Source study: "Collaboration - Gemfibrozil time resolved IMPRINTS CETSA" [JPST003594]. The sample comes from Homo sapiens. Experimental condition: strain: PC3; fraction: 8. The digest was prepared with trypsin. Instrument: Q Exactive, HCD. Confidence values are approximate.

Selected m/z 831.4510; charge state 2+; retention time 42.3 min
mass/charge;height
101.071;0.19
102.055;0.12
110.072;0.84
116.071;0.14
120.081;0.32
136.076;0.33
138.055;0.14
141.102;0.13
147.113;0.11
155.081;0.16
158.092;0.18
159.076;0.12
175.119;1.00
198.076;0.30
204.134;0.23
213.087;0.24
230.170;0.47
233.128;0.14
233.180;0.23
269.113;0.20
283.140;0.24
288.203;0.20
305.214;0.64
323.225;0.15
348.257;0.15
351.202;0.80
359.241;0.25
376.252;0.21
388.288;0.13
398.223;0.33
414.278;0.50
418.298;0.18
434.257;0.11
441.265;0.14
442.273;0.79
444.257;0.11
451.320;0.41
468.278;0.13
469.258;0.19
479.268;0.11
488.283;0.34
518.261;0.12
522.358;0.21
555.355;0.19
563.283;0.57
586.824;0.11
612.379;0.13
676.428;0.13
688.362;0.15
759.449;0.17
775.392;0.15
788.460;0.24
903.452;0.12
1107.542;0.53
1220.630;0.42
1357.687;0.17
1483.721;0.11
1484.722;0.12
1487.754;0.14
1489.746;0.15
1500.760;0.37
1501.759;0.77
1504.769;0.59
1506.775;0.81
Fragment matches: 175.12: y1, 288.20: y2, 359.24: y3, 488.28: y4, 688.36: y6, 775.39: y7, 903.45: y8, 1107.54: y10, 1220.63: y11, 442.27: b1, 555.36: b2, 612.38: b3, 759.45: b4, 158.09: y1-17, 414.28: a1, 101.07: immonium Q, 102.06: immonium E, 110.07: immonium H, 120.08: immonium F, 305.21: cleaved tag
Peptide call: [TMTpro]-HLGFQSAEEALR, confident, 99%
Mods: a TMTpro tag on the N-terminus | Elemental formula: C67[13C]7H117N19[15N]2O22 | Calculated monoisotopic mass: 1660.8858 Da | Matched intensity: 40% | Bond coverage: 10 of 11 | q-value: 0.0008 | Species: Homo sapiens | Neutral mass: 1660.887 Da | Residues the ladder does not order: A7-E8